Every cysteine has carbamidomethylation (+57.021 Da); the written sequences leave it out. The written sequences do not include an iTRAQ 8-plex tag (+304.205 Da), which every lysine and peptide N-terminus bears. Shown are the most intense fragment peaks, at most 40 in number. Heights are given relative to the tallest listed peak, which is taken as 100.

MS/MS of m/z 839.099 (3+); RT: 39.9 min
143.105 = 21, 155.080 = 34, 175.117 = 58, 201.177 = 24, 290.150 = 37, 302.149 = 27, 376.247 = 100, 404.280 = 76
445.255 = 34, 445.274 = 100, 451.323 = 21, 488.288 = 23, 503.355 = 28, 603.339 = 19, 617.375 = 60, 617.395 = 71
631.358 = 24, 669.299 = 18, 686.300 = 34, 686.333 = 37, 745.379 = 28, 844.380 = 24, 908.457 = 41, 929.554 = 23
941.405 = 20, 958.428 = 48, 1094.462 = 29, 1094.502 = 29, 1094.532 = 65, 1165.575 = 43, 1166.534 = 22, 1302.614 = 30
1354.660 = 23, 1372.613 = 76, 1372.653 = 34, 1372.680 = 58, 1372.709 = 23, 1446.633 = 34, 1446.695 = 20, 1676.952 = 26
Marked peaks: 175.117 y1, 290.150 y2, 302.149 int PGF, 404.280 b1, 503.355 b2, 617.395 b3, 686.300 y6, 844.380 y8, 929.554 b6, 941.405 y9-NH3, 958.428 y9, 1354.660 y13-H2O, 1372.653 y13
Peptide call: VVNPTNTIPGFLNSAPSPDDR
Reliability: 99%
Mods: only the fixed ones; Elemental formula: C103[13C]7H175N30[15N]O36; Backbone bonds with an ion: 10 of 20; Protein match: Serpin domain-containing protein (SERPINA4, A0ABI7Y024); Protein positions: 479-499; Species: Felis catus; Precursor neutral mass: 2514.275 Da; Order taken from the database: P4-N6, T7-I8, P9-L12, S14-A15, P16-D19

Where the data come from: The sample was prepared from Felis catus. Sample details: time: 7 days post-infection. Enzyme used for proteolysis: trypsin. Which instrument? TripleTOF 5600.